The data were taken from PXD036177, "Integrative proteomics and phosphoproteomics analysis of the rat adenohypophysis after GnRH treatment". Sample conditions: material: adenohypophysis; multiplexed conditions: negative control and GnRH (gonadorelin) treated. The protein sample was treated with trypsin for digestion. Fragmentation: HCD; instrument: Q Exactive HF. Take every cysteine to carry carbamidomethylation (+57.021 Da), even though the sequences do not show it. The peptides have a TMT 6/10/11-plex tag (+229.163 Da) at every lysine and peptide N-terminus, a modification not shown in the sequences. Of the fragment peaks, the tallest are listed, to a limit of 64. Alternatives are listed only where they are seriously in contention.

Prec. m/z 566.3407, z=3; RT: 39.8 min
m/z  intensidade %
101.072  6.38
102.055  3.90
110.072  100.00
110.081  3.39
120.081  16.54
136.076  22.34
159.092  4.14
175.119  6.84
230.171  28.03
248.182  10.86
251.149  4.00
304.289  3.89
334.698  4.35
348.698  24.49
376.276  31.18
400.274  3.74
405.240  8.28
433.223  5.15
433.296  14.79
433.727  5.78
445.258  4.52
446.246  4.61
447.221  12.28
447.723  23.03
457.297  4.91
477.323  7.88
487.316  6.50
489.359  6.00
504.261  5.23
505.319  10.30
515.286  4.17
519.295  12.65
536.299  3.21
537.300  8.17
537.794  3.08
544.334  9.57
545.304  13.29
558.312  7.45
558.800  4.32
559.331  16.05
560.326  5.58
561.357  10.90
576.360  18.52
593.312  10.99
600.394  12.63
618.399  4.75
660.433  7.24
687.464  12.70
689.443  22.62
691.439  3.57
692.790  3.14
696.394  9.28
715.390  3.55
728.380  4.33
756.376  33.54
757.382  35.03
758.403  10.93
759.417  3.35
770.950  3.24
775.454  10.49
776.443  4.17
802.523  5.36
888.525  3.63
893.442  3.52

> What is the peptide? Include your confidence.
SELHLLDVQGK (confident)

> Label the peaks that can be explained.
H immonium = 110.072; y1+ = 376.276; intact tag = 230.171; b4++ = 348.698; b3+ = 559.331; y2+ = 433.296; b7++ = 519.295; y3+ = 561.357; y5+ = 775.454; y3-NH3+ = 544.334; b4+ = 696.394; b5++ = 405.240; int LHLL = 477.323; y4+ = 660.433; Q immonium = 101.072; b2+ = 446.246; E immonium = 102.055

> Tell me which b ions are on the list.
b2, b3, b4, b5 and b7.

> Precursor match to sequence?
Since the calculated m/z is 566.3381, the error works out to +4.6 ppm.